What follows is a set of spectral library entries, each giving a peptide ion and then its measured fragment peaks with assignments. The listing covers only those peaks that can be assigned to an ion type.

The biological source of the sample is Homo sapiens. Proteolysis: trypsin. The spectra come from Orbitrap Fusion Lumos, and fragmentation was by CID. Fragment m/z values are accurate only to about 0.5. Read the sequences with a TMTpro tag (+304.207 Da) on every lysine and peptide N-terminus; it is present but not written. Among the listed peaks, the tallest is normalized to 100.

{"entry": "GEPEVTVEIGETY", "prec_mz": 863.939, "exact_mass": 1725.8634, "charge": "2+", "peak_list": {"1016.4": [100, "b(7)"], "711.2": [74, "y(6)"], "451.1": [54, "y(4)-H2O"], "1258.5": [47, "b(9)"], "816.3": [44, "b(5)"], "1145.3": [40, "b(8)"], "582.1": [35, "y(5)"], "491.2": [24, "b(2)"], "911.3": [21, "y(8)"], "469.0": [20, "y(4)"], "917.2": [19, "b(6)"], "452.1": [18, "y(4)-H2O isotope"], "693.1": [13, "y(6)-H2O"], "282.9": [13, "y(2)"]}}
Match probability: 99%